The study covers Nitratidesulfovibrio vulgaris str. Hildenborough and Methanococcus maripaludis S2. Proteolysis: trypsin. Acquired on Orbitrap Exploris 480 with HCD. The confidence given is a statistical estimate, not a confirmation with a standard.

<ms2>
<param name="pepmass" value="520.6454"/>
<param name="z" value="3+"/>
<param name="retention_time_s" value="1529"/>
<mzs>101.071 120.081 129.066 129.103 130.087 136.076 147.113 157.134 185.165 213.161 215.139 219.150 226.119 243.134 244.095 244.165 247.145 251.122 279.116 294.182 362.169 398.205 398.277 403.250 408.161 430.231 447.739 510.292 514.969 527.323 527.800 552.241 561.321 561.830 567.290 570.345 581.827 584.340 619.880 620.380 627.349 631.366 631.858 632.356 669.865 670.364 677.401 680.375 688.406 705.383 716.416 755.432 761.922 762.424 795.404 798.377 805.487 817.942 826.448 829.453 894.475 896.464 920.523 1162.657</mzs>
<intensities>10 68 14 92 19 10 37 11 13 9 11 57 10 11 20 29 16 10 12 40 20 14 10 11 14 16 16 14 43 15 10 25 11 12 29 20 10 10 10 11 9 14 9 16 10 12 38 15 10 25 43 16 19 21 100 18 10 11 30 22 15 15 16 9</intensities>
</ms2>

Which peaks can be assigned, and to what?
immonium F (120.081); y1-H2O (129.103); y1-NH3 (130.087); y1 (147.113); y2 (294.182); b4 (398.277); y7++ (403.250); b5-NH3 (510.292); prec-NH3+++ (514.969); b5 (527.323); b10++ (527.800); y10++ (581.827); b11++ (584.340); y5 (620.380); y11++ (631.366); y6 (677.401); y13++ (716.416); b7 (755.432); y7 (805.487); y8 (920.523); y10 (1162.657)

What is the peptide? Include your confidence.
KGLVEIDKGNIVFK
Confidence: 0.99
Not ruled out: nothing close